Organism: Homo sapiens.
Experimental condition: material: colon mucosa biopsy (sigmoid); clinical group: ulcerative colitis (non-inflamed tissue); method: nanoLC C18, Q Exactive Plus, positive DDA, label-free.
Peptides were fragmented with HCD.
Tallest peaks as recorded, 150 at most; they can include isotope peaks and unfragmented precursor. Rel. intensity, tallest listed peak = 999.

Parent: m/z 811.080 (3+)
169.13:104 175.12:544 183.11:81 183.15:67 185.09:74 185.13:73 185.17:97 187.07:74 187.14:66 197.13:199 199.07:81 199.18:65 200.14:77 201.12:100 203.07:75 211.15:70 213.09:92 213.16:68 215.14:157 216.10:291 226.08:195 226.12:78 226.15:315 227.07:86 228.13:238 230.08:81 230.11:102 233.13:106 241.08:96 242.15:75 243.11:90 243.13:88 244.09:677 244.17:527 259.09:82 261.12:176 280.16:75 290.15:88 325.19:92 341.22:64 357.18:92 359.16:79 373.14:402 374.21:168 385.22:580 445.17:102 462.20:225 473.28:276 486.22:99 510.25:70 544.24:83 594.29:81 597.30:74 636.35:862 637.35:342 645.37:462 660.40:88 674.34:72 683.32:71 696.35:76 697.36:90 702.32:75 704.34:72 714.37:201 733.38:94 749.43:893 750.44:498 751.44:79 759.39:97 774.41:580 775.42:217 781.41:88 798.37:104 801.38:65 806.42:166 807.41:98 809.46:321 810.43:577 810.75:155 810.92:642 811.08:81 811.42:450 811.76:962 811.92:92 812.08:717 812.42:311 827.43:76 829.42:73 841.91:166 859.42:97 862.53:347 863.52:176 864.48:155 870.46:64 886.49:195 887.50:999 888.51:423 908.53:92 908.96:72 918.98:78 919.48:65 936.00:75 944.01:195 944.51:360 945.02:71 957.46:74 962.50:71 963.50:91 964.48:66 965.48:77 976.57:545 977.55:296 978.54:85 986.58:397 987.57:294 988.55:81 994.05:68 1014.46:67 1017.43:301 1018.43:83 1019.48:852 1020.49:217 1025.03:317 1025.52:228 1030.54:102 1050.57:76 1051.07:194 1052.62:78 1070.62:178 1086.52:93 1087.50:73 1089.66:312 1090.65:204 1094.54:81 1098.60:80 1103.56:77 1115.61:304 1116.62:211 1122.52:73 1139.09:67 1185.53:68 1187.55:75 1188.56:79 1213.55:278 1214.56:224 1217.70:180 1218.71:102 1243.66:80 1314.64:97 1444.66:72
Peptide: SDQNVDSRDPVQLNLLYVQAR at M+1 85%; alternatively SDQNVDSRDPVQ[Deamidated]LNLLYVQAR 5%
PTMs: none; Chemical formula: C103H168N32O36; Monoisotopic mass: 2429.2299 Da
Labelled peaks, taking the likeliest candidate: 175.12 is y1; 374.21 is y3; 473.28 is y4; 636.35 is y5; 749.43 is y6; 862.53 is y7; 976.57 is y8; 1089.66 is y9; 1217.70 is y10; 886.49 is y15++; 944.01 is y16++; 1050.57 is y18++; 203.07 is b2; 445.17 is b4; 544.24 is b5; 1017.43 is b9; 1213.55 is b11; 810.75 is parent+++; 325.19 is internal-PVQ; 341.22 is internal-VQL; 637.35 is y5 13C; 750.44 is y6 13C; 751.44 is y6 13C2; 944.51 is y16++ 13C; 945.02 is y16++ 13C2; 1018.43 is b9 13C; 1051.07 is y18++ 13C; 1090.65 is y9 13C; 1214.56 is b11 13C; 1218.71 is y10 13C